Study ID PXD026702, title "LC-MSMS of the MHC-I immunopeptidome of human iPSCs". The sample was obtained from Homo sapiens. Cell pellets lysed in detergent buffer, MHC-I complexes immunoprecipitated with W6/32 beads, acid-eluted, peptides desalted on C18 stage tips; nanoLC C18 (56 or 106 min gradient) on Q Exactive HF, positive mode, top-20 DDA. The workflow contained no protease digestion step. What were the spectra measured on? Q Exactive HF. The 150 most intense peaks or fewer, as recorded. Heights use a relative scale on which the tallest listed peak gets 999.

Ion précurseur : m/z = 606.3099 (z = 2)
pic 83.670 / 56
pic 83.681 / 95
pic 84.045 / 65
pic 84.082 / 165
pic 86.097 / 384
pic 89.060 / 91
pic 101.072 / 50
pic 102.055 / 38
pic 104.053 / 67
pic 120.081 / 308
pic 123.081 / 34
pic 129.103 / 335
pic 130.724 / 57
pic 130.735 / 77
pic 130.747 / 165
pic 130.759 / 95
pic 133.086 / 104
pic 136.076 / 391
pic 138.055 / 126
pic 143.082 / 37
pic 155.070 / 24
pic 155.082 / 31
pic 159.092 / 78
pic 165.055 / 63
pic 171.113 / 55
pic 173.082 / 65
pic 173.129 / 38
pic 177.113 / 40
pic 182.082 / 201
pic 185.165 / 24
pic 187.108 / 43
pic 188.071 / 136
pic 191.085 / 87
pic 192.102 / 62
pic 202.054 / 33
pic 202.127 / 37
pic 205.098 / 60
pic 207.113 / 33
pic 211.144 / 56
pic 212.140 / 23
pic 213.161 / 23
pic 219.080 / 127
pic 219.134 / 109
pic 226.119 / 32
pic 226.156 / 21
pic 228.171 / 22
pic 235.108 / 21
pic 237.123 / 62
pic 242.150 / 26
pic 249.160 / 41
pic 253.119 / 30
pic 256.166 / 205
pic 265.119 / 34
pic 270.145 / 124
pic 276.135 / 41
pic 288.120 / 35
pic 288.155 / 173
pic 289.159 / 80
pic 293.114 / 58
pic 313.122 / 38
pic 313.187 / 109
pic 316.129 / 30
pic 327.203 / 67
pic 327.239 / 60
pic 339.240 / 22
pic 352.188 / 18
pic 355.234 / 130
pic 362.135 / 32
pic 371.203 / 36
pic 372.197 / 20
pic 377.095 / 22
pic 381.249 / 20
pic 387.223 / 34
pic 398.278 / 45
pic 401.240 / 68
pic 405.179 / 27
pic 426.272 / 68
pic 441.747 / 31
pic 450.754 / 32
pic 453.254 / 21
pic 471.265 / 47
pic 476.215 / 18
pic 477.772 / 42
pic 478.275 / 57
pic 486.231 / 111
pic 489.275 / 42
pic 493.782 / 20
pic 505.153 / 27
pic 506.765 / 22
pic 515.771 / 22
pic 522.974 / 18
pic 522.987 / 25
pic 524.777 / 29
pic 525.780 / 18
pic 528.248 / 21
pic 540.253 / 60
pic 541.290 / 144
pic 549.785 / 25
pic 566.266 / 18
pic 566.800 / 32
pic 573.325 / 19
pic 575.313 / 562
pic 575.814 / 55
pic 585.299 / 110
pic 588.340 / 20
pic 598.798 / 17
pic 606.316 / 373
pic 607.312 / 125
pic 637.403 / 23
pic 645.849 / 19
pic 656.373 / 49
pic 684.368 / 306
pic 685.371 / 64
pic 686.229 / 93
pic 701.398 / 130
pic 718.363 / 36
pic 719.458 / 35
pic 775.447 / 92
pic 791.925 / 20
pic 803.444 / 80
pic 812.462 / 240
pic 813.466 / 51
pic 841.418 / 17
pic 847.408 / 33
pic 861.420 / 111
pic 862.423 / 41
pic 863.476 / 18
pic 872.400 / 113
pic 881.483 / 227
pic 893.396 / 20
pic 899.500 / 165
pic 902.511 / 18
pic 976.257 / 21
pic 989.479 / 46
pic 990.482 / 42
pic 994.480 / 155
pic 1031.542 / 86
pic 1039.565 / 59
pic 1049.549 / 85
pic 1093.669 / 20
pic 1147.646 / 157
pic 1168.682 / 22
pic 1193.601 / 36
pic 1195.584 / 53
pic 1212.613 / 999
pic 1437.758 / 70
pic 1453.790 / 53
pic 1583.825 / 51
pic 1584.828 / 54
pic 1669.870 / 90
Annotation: 182.08 y1, 313.12 y2, 528.25 y4, 841.42 y7, 371.20 b3, 486.23 b4, 585.30 b5, 684.37 b6, 812.46 b7, 899.50 b8, 515.77 b9(2+), 881.48 b8-H2O, 506.77 b9-H2O(2+), 656.37 a6, 84.08 imm. K-NH3, 104.05 imm. M, 136.08 imm. Y, 685.37 b6 iso1, 813.47 b7 iso1
Sequence: RVDDVVKSMY
Assignment confidence: confident, 99%
PTMs: none
Chemical formula: C52H86N14O17S
Theoretical neutral mass: 1210.6016 Da
Intensity explained: 19%
Measured neutral mass: 1210.605 Da